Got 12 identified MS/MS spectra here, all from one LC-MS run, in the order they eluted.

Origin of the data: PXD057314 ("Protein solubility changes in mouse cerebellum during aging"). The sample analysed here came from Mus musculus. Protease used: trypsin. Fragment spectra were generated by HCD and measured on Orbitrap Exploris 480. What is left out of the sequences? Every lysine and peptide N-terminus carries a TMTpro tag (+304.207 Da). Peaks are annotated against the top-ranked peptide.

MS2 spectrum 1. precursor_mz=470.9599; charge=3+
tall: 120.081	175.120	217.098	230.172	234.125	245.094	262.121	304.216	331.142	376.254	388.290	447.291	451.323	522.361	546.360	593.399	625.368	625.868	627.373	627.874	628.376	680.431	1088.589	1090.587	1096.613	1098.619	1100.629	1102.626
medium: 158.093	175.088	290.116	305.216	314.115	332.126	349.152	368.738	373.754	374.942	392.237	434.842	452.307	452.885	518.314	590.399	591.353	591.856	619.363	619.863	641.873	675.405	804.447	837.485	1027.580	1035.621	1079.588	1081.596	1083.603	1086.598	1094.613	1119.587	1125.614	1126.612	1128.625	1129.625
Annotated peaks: 175.120 [y1 +R]; 304.216 [y2 2+ +K]; 368.738 [y3 2+ +E]; 1035.621 [y6 +AVE]; 518.314 [y6 2+]; 376.254 [b1 +A]; 447.291 [b2 +A]; 546.360 [b3 +V]; 675.405 [b4 +E]; 804.447 [b5 +E]; 158.093 [y1-NH3]; 590.399 [y2-NH3]; 305.216 [intact tag]
Proposed peptide: AAVEEKR [fairly confident]

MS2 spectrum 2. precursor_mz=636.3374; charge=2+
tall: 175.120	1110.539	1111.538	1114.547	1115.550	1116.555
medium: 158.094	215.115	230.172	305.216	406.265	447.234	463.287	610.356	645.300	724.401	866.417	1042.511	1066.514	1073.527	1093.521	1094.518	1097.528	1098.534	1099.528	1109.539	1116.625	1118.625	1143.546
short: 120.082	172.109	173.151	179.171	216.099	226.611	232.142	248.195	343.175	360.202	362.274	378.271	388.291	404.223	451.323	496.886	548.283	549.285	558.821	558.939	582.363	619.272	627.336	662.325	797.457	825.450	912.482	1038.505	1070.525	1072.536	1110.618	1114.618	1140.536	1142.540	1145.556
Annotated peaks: 175.120 [y1 +R]; 232.142 [y2 +G]; 360.202 [y3 +Q]; 447.234 [y4 +S]; 548.283 [y5 +T]; 662.325 [y6 +N]; 866.417 [y8 +GF]; 406.265 [b1 +T]; 463.287 [b2 +G]; 610.356 [b3 +F]; 724.401 [b4 +N]; 825.450 [b5 +T]; 912.482 [b6 +S]; 158.094 [y1-NH3]; 215.115 [y2-NH3]; 343.175 [y3-NH3]; 645.300 [y6-NH3]; 378.271 [a1]; 582.363 [a3]; 797.457 [a5]; 627.336 [prec-H2O 2+]; 120.082 [Imm-F]; 305.216 [intact tag]
Proposed peptide: TGFNTSQGR [fairly confident]

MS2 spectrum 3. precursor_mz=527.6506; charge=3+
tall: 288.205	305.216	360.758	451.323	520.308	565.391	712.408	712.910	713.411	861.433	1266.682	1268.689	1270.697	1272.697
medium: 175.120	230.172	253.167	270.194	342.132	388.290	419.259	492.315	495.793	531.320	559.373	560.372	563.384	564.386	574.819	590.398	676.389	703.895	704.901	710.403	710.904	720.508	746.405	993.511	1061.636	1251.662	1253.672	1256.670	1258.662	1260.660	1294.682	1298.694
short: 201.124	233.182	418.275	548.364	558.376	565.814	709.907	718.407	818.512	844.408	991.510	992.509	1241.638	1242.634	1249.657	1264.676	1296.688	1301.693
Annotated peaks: 451.323 [y1 +K]; 720.508 [y3 +LR]; 360.758 [y3 2+]; 418.275 [y4 2+ +D]; 1061.636 [y6 +PE]; 531.320 [y6 2+]; 419.259 [b1 +N]; 520.308 [b2 +T]; 746.405 [b4 +PE]; 861.433 [b5 +D]; 565.814 [b7 2+ +LR]; 590.398 [y2-NH3]; 818.512 [y4-NH3]; 844.408 [b5-NH3]; 492.315 [a2]; 718.407 [a4]; 342.132 [internal PED]; 305.216 [intact tag]
Proposed peptide: NTPEDLRK [fairly confident]

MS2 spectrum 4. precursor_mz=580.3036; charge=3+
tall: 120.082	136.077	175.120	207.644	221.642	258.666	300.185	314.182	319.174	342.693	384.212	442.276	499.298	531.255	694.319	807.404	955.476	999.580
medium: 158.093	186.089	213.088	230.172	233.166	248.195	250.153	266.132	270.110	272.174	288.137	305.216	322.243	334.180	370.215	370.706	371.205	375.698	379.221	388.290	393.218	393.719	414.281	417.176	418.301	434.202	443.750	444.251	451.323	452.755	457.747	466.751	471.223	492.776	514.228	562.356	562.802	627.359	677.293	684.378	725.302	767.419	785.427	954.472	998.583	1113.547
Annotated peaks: 175.120 [y1 +R]; 319.174 [y3 +GS]; 434.202 [y4 +D]; 531.255 [y5 +P]; 266.132 [y5 2+]; 694.319 [y6 +Y]; 807.404 [y7 +I]; 954.472 [y8 +F]; 442.276 [b1 +H]; 221.642 [b1 2+]; 499.298 [b2 +G]; 250.153 [b2 2+]; 627.359 [b3 +Q]; 314.182 [b3 2+]; 684.378 [b4 +G]; 342.693 [b4 2+]; 785.427 [b5 +T]; 393.218 [b5 2+]; 466.751 [b6 2+ +F]; 158.093 [y1-NH3]; 417.176 [y4-NH3]; 514.228 [y5-NH3]; 677.293 [y6-NH3]; 334.180 [b4-NH3 2+]; 767.419 [b5-H2O]; 384.212 [b5-H2O 2+]; 457.747 [b6-H2O 2+]; 414.281 [a1]; 186.089 [internal GQ]; 213.088 [internal PD]; 270.110 [internal PDG]; 120.082 [Imm-F]; 136.077 [Imm-Y]; 305.216 [intact tag]
Proposed peptide: HGQGTFIYPDGSR [confident]

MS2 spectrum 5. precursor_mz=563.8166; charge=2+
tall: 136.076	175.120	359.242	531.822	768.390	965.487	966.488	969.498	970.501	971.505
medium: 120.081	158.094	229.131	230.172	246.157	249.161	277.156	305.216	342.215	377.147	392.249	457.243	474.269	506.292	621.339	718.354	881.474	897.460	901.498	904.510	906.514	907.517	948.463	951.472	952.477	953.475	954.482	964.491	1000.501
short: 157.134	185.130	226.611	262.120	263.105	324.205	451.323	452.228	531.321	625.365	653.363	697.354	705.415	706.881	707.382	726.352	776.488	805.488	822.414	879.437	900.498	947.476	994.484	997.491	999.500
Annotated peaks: 175.120 [y1 +R]; 246.157 [y2 +A]; 359.242 [y3 +L]; 474.269 [y4 +D]; 621.339 [y5 +F]; 392.249 [b1 +S]; 506.292 [b2 +N]; 653.363 [b3 +F]; 768.390 [b4 +D]; 881.474 [b5 +L]; 158.094 [y1-NH3]; 229.131 [y2-NH3]; 342.215 [y3-NH3]; 457.243 [y4-NH3]; 718.354 [y6-NH3]; 625.365 [a3]; 377.147 [internal NFD]; 120.081 [Imm-F]; 305.216 [intact tag]
Proposed peptide: SNFDLAR [confident]

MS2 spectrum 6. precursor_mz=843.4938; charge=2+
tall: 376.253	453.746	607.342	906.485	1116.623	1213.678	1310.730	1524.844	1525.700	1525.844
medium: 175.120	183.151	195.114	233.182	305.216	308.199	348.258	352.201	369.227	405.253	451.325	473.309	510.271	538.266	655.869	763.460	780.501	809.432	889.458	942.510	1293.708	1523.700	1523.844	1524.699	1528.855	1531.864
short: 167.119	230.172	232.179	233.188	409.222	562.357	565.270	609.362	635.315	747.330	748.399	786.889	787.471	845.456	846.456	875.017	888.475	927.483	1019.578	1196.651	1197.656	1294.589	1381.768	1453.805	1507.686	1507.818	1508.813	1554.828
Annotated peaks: 175.120 [y1 +R]; 369.227 [y3 +PP]; 809.432 [y8]; 906.485 [y9 +P]; 453.746 [y9 2+]; 1019.578 [y10 +I]; 1116.623 [y11 +P]; 1213.678 [y12 +P]; 607.342 [y12 2+]; 1310.730 [y13 +P]; 655.869 [y13 2+]; 376.253 [b1 +A]; 473.309 [b2 +P]; 780.501 [b5 +PPI]; 352.201 [y3-NH3]; 888.475 [y9-H2O]; 889.458 [y9-NH3]; 1196.651 [y12-NH3]; 1293.708 [y13-NH3]; 348.258 [a1]; 167.119 [internal PP-CO]; 195.114 [internal PP]; 308.199 [internal PPI]; 405.253 [internal PPPI]; 538.266 [internal PPGSQA]; 305.216 [intact tag]; 1197.656 [y12-NH3 isotope]
Proposed peptide: APPPIPPGSQAPPR [confident]

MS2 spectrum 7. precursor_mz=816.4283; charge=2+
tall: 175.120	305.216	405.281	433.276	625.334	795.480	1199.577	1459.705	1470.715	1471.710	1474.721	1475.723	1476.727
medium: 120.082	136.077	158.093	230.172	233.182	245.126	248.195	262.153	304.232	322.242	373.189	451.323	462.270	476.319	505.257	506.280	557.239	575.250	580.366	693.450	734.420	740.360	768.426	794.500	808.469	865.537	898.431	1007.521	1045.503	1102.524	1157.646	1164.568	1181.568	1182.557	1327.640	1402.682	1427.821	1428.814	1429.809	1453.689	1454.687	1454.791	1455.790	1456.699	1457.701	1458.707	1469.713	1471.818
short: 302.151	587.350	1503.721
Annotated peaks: 175.120 [y1 +R]; 262.153 [y2 +S]; 462.270 [y4 +SI]; 625.334 [y5 +Y]; 740.360 [y6 +D]; 898.431 [y8 +AS]; 1045.503 [y9 +F]; 1102.524 [y10 +G]; 1199.577 [y11 +P]; 433.276 [b1 +Q]; 587.350 [b3 +PG]; 734.420 [b4 +F]; 1007.521 [b7 +ASD]; 158.093 [y1-NH3]; 245.126 [y2-NH3]; 1181.568 [y11-H2O]; 1182.557 [y11-NH3]; 405.281 [a1]; 302.151 [internal PGF]; 373.189 [internal PGFA]; 575.250 [internal PGFASD]; 120.082 [Imm-F]; 136.077 [Imm-Y]; 305.216 [intact tag]
Proposed peptide: QPGFASDYSISR [confident]

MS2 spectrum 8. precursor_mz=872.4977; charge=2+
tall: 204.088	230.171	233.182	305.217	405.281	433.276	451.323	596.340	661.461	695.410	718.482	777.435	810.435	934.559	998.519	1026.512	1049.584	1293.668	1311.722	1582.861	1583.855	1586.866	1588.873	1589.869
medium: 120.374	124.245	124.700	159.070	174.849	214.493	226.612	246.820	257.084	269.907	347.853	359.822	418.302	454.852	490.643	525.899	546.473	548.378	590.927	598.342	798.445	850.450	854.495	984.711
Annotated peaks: 451.323 [y1 +K]; 661.461 [y3 +PL]; 718.482 [y4 +G]; 934.559 [y6 +SE]; 1049.584 [y7 +D]; 1311.722 [y9 +YV]; 433.276 [b1 +Q]; 596.340 [b2 +Y]; 695.410 [b3 +V]; 810.435 [b4 +D]; 1026.512 [b6 +SE]; 1293.668 [b9 +GPL]; 405.281 [a1]; 998.519 [a6]; 305.217 [intact tag]
Proposed peptide: QYVDSEGPLK [confident]

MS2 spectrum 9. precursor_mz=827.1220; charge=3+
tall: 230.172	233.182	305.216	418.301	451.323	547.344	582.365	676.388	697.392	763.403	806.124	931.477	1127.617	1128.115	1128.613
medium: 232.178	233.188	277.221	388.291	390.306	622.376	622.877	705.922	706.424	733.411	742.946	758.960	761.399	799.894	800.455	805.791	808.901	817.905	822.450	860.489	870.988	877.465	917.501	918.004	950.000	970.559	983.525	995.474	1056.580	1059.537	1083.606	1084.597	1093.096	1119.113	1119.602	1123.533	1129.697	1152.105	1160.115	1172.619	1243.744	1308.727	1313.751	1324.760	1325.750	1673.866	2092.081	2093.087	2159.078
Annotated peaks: 451.323 [y1 +K]; 582.365 [y2 +M]; 697.392 [y3 +D]; 1129.697 [y4 +K]; 1243.744 [y5 +N]; 622.376 [y5 2+]; 742.946 [y7 2+ +QI]; 800.455 [y8 2+ +D]; 418.301 [b1 +I]; 547.344 [b2 +E]; 676.388 [b3 +E]; 733.411 [b4 +G]; 995.474 [b6 +M[Oxidation]D]; 1123.533 [b7 +Q]; 931.477 [b6-CH4SO]; 1059.537 [b7-CH4SO]; 1172.619 [b8-CH4SO]; 390.306 [a1]; 805.791 [prec-CH4SO 3+]; 305.216 [intact tag]
Proposed peptide: IEEGM[Oxidation]DQINKDMK [confident]

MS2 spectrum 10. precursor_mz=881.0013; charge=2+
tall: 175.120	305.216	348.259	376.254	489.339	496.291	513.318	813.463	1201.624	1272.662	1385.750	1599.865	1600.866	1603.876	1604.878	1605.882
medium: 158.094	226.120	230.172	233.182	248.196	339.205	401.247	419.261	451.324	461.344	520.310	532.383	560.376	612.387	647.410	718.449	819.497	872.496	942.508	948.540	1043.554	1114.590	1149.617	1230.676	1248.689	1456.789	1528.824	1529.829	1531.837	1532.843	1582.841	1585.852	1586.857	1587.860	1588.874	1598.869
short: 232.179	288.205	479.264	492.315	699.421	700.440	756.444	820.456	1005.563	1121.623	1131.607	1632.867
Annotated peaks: 175.120 [y1 +R]; 288.205 [y2 +I]; 513.318 [y4 +PQ]; 612.387 [y5 +V]; 699.421 [y6 +S]; 756.444 [y7 +G]; 813.463 [y8 +G]; 942.508 [y9 +E]; 1043.554 [y10 +T]; 1114.590 [y11 +A]; 1201.624 [y12 +S]; 1272.662 [y13 +A]; 1385.750 [y14 +I]; 376.254 [b1 +A]; 489.339 [b2 +I]; 560.376 [b3 +A]; 647.410 [b4 +S]; 718.449 [b5 +A]; 819.497 [b6 +T]; 948.540 [b7 +E]; 1005.563 [b8 +G]; 1149.617 [b10 +GS]; 1248.689 [b11 +V]; 158.094 [y1-NH3]; 496.291 [y4-NH3]; 700.440 [b5-H2O]; 1131.607 [b10-H2O]; 1230.676 [b11-H2O]; 348.259 [a1]; 461.344 [a2]; 532.383 [a3]; 1121.623 [a10]; 872.496 [prec-NH3 2+]; 226.120 [internal PQ]; 339.205 [internal PQI]; 305.216 [intact tag]
Proposed peptide: AIASATEGGSVPQIR [confident]

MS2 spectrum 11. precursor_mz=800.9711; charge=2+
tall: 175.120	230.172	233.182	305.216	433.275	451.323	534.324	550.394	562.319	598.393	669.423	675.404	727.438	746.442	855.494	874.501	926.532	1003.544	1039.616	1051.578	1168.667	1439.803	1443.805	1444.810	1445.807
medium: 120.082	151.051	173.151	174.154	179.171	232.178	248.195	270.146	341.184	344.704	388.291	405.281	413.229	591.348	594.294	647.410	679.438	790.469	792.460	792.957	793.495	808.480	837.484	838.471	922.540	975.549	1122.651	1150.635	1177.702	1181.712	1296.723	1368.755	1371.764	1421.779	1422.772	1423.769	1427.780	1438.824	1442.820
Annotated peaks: 451.323 [y1 +K]; 598.393 [y2 +F]; 727.438 [y3 +E]; 855.494 [y4 +Q]; 926.532 [y5 +A]; 1039.616 [y6 +I]; 1168.667 [y7 +E]; 433.275 [b1 +Q]; 562.319 [b2 +E]; 675.404 [b3 +I]; 746.442 [b4 +A]; 874.501 [b5 +Q]; 1003.544 [b6 +E]; 837.484 [y4-H2O]; 838.471 [y4-NH3]; 405.281 [a1]; 534.324 [a2]; 647.410 [a3]; 975.549 [a6]; 792.460 [prec-NH3 2+]; 120.082 [Imm-F]; 305.216 [intact tag]; 792.957 [prec-NH3 2+ isotope]
Proposed peptide: QEIAQEFK [confident]

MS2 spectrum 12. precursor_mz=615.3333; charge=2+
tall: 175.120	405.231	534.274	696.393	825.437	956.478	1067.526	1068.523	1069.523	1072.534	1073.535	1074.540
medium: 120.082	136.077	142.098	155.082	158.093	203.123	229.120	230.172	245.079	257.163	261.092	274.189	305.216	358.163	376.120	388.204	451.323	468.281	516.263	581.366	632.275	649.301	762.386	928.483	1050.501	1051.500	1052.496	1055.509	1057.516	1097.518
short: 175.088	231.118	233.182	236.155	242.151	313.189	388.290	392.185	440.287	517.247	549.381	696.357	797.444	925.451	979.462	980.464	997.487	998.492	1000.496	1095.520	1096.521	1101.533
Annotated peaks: 175.120 [y1 +R]; 274.189 [y2 +V]; 405.231 [y3 +M]; 534.274 [y4 +E]; 649.301 [y5 +D]; 762.386 [y6 +L]; 468.281 [b1 +Y]; 581.366 [b2 +L]; 696.393 [b3 +D]; 825.437 [b4 +E]; 956.478 [b5 +M]; 158.093 [y1-NH3]; 257.163 [y2-NH3]; 388.204 [y3-NH3]; 516.263 [y4-H2O]; 517.247 [y4-NH3]; 632.275 [y5-NH3]; 440.287 [a1]; 797.444 [a4]; 928.483 [a5]; 203.123 [internal MV-CO]; 229.120 [internal LD]; 231.118 [internal MV]; 245.079 [internal DE]; 261.092 [internal EM]; 358.163 [internal LDE]; 376.120 [internal DEM]; 136.077 [Imm-Y]; 305.216 [intact tag]
Proposed peptide: YLDEMVR [confident]